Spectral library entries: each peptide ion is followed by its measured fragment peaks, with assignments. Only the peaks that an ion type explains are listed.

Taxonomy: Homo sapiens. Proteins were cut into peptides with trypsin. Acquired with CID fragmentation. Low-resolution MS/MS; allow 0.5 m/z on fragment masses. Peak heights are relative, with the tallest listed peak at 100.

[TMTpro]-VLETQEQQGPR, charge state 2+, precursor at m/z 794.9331
376.28 23 a(1)+
404.30 55 b(1)+
517.39 17 b(2)+
567.26 8 y(5)-H2O+
585.33 29 y(5)+
646.42 31 b(3)+
696.32 6 y(6)-H2O+
714.31 6 y(6)+
747.39 8 b(4)+
785.91 25 precursor-H2O++
842.45 10 y(7)+
875.50 10 b(5)+
943.51 45 y(8)+
944.49 11 y(8)+ M+1
1004.55 36 b(6)+
1072.51 39 y(9)+
1132.62 11 b(7)+
1185.58 100 y(10)+
1186.57 31 y(10)+ M+1
1260.66 14 b(8)+
1317.73 8 b(9)+
Estimated confidence: almost certain

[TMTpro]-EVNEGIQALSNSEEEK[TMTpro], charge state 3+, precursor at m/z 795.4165
451.31 72 y(1)+
452.24 13 y(1)+ M+1
573.25 100 b(8)++
580.38 42 y(2)+
629.91 41 b(9)++
673.37 25 b(10)++
709.40 38 y(3)+
710.34 14 y(3)+ M+1
759.36 15 b(4)-NH3+
767.45 24 y(11)-H2O++
773.85 36 b(12)++
833.40 13 b(5)+
838.42 21 y(4)+
925.43 22 y(5)+
946.53 28 b(6)+
1022.50 15 y(6)-NH3+
1039.56 19 y(6)+
1074.56 18 b(7)+
1109.53 19 y(7)-NH3+
1126.58 29 y(7)+
1145.59 15 b(8)+
1258.68 33 b(9)+
1259.62 21 b(9)+ M+1
Estimated confidence: almost certain

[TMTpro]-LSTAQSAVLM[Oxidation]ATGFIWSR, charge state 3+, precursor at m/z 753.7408
262.16 23 y(2)+
448.22 100 y(3)+
449.27 19 y(3)+ M+1
561.26 40 y(4)+
588.40 27 b(3)-H2O+ or b(9)++
661.87 51 b(10)++
697.27 38 b(11)++
708.34 29 y(5)+
709.27 15 y(5)+ M+1
738.86 22 b(12)-H2O++
765.41 54 y(6)+
766.44 32 y(6)+ M+1
849.96 36 b(14)++
866.51 35 y(7)+
906.98 83 b(15)++
937.49 15 y(8)+
999.51 24 b(16)++
1062.62 39 b(8)+
1063.57 18 b(8)+ M+1
1084.47 15 y(9)+
Estimated confidence: almost certain